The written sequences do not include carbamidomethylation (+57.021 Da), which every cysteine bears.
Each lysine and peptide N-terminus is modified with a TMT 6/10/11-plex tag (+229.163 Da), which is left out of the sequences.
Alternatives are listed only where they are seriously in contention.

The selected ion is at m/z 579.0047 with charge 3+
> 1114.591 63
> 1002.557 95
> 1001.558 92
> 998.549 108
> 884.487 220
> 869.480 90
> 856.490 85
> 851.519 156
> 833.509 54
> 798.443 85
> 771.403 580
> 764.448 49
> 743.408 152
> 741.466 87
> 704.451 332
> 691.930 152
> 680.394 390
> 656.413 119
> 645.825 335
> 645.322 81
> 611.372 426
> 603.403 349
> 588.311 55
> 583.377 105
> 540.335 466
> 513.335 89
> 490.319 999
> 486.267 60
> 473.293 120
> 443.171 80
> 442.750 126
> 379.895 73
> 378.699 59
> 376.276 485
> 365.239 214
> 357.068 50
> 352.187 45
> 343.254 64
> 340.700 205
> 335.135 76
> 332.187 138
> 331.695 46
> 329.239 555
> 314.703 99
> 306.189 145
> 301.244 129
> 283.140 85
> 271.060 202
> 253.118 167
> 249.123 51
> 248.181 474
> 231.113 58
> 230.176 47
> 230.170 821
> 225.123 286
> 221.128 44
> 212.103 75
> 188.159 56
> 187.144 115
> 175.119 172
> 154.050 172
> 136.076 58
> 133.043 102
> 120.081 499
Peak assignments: 376.276: y1, 490.319: y2, 603.403: y3, 704.451: y4, 851.519: y5, 329.239: b1, 540.335: b3, 611.372: b4, 771.403: b5, 884.487: b6, 473.293: y2-17, 833.509: y5-18, 1114.591: b8-18, 301.244: a1, 583.377: a4, 743.408: a5, 856.490: a6, 212.103: internal-PN, 221.128: internal-FT-28, 231.113: internal-FT-18, 249.123: internal-FT, 283.140: internal-PNA, 443.171: internal-PNAC, 120.081: imm F, 133.043: imm C(cam), 230.170: tag ion
Ranking:
1. VPNACLFTINK: 99%
PTMs: only the fixed ones; Mass error: +1.1 ppm; Matched intensity: 59%; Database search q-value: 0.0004; From protein: Polymerase (RNA) II (DNA directed) polypeptide J (Predicted) (Polr2j, A6J085); Position in protein: 27-37; Neutral mass: 1733.992 Da; Order not fixed by the main ion series: P2-N3

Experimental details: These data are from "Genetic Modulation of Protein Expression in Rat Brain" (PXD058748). The sample was sourced from Rattus norvegicus. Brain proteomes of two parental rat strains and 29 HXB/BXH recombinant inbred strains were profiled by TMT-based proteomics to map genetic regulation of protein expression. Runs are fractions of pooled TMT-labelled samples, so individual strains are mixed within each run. Proteins were subjected to digestion with trypsin. Instrument used: Orbitrap Fusion. Fragmentation used: HCD.